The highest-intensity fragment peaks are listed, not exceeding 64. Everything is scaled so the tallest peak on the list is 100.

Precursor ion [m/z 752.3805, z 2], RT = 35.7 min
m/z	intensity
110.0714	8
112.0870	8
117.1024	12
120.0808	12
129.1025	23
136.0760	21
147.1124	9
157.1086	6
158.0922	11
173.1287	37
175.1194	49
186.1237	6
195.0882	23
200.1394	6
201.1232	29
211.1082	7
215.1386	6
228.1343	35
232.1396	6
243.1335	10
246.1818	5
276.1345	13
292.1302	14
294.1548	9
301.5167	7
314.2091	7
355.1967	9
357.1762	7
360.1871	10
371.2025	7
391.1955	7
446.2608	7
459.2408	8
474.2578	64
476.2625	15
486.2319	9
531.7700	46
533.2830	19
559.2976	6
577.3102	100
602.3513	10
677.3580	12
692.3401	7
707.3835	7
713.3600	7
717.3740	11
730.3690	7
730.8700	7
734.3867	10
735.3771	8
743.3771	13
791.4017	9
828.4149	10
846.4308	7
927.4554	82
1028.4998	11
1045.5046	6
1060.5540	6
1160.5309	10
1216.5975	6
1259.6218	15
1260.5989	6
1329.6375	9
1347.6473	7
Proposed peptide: VQVDDRTDVPFGR
Estimated probability: 0.99
PTMs: none
Calculated mass: 1502.7478 Da
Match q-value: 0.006
Peak assignments: y1+ +R (175.12) | y2+ +G (232.14) | y4+ +PF (476.26) | y7+ +TDV (791.40) | y8++ +R (474.26) | y9++ +D (531.77) | b2+ +VQ (228.13) | b6+ (713.36) | b6++ (357.18) | b9+ +TDV (1028.50) | b12+ +PFG (1329.64) | y1-H2O+ (157.11) | y1-NH3+ (158.09) | y4-NH3+ (459.24) | y9-NH3+ (1045.50) | y10-NH3+ (1160.53) | y11-NH3+ (1259.62) | b2-NH3+ (211.11) | a2+ (200.14) | precursor-H2O++ (743.38) | internal-VDDR (486.23) | imm R-NH3 (112.09) | imm F (120.08)

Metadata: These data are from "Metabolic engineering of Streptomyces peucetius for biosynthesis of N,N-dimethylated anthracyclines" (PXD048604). Sample organism: Streptomyces peucetius subsp. caesius. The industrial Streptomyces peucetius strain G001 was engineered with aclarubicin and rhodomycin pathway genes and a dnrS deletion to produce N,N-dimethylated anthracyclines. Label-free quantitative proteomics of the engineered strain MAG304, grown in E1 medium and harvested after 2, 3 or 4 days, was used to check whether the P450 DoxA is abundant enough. Proteins were proteolysed with trypsin. Run on Q Exactive HF, fragmented with HCD.